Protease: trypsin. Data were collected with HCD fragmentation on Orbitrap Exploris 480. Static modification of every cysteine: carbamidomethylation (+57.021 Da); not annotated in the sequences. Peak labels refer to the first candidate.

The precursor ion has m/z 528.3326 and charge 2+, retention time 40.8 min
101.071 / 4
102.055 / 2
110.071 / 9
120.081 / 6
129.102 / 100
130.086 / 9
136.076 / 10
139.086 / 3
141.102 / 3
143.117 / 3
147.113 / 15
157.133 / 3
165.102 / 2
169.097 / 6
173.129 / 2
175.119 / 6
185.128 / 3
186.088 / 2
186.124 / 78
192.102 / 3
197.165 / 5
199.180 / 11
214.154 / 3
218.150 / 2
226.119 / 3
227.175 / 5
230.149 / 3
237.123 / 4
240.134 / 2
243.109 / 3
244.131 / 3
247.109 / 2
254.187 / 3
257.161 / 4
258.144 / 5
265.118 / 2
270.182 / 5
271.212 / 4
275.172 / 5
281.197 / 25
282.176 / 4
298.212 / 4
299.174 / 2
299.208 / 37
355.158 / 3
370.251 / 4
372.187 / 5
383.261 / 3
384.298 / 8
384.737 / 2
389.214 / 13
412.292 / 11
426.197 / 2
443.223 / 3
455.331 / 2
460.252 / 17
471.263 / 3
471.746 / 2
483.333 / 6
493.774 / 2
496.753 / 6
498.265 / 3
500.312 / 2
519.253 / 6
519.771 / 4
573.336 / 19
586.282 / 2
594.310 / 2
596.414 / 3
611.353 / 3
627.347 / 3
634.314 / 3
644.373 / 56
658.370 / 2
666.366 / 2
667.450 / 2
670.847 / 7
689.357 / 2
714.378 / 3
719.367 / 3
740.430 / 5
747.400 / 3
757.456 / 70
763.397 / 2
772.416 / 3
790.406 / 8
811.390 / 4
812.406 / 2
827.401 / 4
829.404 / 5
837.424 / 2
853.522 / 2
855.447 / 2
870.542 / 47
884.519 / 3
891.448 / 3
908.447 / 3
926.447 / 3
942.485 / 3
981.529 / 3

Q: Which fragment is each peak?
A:
  101.07 imm Q
  129.10 y1-H2O
  130.09 y1-NH3
  147.11 y1
  157.13 internal IA-CO
  169.10 b2-NH3
  185.13 internal IA
  186.09 internal AN
  186.12 b2
  199.18 internal II-CO
  227.18 internal II
  243.11 internal NQ
  257.16 y2-H2O
  258.14 y2-NH3
  271.21 a3
  275.17 y2
  281.20 b3-H2O
  298.21 internal IIA
  299.17 internal LAN
  299.21 b3
  372.19 y3-NH3
  384.30 a4
  389.21 y3
  412.29 b4
  443.22 y4-NH3
  455.33 a5
  460.25 y4
  483.33 b5
  573.34 y5
  596.41 b6
  627.35 y6-NH3
  644.37 y6
  667.45 b7
  740.43 y7-NH3
  757.46 y7
  853.52 y8-NH3
  870.54 y8

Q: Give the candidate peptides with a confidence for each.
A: GKIIALANQK
Estimated probability: 99%

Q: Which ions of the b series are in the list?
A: b2, b3, b4, b5, b6 and b7.

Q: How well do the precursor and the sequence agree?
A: theoretical_mz=528.3322; error=+0.7 ppm.

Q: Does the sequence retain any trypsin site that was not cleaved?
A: The enzyme failed to cut after K2, giving a count of 1.